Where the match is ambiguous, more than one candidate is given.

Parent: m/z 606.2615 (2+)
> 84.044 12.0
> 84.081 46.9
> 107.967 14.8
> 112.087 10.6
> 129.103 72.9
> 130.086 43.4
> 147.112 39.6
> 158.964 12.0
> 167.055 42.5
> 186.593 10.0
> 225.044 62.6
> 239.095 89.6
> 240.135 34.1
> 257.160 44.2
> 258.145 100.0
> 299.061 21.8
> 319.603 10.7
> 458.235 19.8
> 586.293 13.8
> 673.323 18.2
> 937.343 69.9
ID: RTAEQSC(mmts)DQK
Probability correct: 99%
Molecular formula: C45H78N16O19S2
Precursor error: +1.1 ppm
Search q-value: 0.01
Ion assignments:
| m/z | ion |
|---|---|
| 84.044 | imm(E-H2O) |
| 84.081 | imm(K-NH3) |
| 112.087 | imm(R-NH3) |
| 129.103 | y1-H2O |
| 130.086 | y1-NH3 |
| 147.112 | y1 |
| 257.160 | y2-H2O |
| 258.145 | y2-NH3 |
| 458.235 | b4 |
| 586.293 | b5 |
| 673.323 | b6 |
| 937.343 | b8 |

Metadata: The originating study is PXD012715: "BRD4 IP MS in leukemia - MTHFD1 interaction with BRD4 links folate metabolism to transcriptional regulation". Source organism: Homo sapiens. Sample conditions: material: nuclear extract of leukemia cells; treatment: anti-BRD4 pull-down; extract: BRD4 immunopurification, on-bead digest. The protease used was trypsin. Data were collected with HCD fragmentation on Q Exactive.